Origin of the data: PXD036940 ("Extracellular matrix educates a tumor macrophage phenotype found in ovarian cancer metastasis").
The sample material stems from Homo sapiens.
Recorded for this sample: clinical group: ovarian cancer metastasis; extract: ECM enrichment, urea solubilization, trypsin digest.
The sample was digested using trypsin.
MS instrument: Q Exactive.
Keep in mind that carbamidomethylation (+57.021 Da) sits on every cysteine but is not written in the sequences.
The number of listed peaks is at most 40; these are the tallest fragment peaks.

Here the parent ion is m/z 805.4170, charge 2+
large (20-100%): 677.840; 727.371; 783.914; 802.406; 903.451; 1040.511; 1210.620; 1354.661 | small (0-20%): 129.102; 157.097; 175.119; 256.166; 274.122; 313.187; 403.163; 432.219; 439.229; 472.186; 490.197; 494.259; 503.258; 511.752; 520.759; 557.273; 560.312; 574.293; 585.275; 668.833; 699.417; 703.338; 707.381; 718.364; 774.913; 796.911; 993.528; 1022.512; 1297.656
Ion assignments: 1040.511 [y10], 903.451 [y9], 1354.661 [y14], 802.406 [y8], 727.371 [y15^2], 1210.620 [y12], 677.840 [y14^2], 703.338 [y7], 1297.656 [y13], 520.759 [y10^2], 574.293 [y6], 1022.512 [y10-18], 511.752 [y10-18^2], 796.911 [precursor-17^2], 718.364 [b15^2], 668.833 [y14-18^2], 439.229 [b5-18], 707.381 [b7], 503.258 [y5], 557.273 [y6-17], 157.097 [b1], 313.187 [b3], 175.119 [y1], 432.219 [y4], 256.166 [b2], 129.102 [a1]
Best hit: (+43.01)-LVGSGLHTVEAAGEAR
Match confidence: good
Other possibilities: none found
Formula: C67H112N22O24
Monoisotopic mass: 1608.8220 Da
Precursor error: -1.6 ppm
Matched intensity: 81%
Backbone bonds with an ion: 12 of 15
Neutral mass: 1608.819 Da
Stretches of unproven order: G5-L6, G13-A15